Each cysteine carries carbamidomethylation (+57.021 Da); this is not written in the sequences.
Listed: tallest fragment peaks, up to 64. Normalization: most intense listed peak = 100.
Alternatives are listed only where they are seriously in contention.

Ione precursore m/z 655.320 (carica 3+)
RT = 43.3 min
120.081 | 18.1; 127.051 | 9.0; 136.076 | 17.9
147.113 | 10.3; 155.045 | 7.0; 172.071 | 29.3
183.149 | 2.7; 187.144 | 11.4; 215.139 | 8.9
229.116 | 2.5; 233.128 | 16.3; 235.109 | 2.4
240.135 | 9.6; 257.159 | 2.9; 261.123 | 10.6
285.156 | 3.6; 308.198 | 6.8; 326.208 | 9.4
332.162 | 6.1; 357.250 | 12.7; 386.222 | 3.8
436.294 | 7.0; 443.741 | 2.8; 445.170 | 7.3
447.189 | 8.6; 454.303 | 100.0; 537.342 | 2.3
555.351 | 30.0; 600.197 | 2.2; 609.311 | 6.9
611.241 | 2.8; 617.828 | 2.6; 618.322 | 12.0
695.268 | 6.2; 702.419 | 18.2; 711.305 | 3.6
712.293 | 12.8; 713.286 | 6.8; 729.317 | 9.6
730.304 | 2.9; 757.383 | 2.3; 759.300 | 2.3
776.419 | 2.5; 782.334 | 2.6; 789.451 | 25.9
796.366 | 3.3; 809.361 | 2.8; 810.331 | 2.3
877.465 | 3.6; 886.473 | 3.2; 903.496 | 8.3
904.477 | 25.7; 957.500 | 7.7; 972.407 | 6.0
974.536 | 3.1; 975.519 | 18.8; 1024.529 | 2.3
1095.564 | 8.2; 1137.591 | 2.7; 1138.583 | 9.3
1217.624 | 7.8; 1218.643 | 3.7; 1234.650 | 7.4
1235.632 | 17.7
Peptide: GNIDNNTPYAN(deam)SFTPPIK (95%)
Formula: C87H130N22O30
Theoretical neutral mass: 1962.9323 Da
Bond coverage: 12 of 17
Source protein: EGF-like repeat and discoidin I-like domain-containing protein 3 (EDIL3, O43854)
Taxon: Homo sapiens
Order not shown by the fragments: G1-N2, D4-T7, P16-I17
Annotated peaks: 147.113 [y1], 357.250 [y3], 454.303 [y4], 555.351 [y5], 702.419 [y6], 789.451 [y7], 904.477 [y8], 975.519 [y9], 1138.583 [y10], 1235.632 [y11], 618.322 [y11^2+], 172.071 [b2], 285.156 [b3], 729.317 [b7], 436.294 [y4-18], 537.342 [y5-18], 386.222 [y7-18^2+], 886.473 [y8-18], 443.741 [y8-18^2+], 957.500 [y9-18], 1217.624 [y11-18], 609.311 [y11-18^2+], 155.045 [b2-17], 611.241 [b6-17], 711.305 [b7-18], 712.293 [b7-17], 972.407 [b9-17], 257.159 [a3], 229.116 [int(ID)], 233.128 [int(PY-28)], 235.109 [int(YA)], 261.123 [int(PY)], 308.198 [int(PPI)], 332.162 [int(PYA)], 445.170 [int(DNNT)], 447.189 [int(PYAN(deam))], 120.081 [immonium F], 136.076 [immonium Y]

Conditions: Organism of origin: Homo sapiens. The protease used was trypsin. Precursors were fragmented using HCD.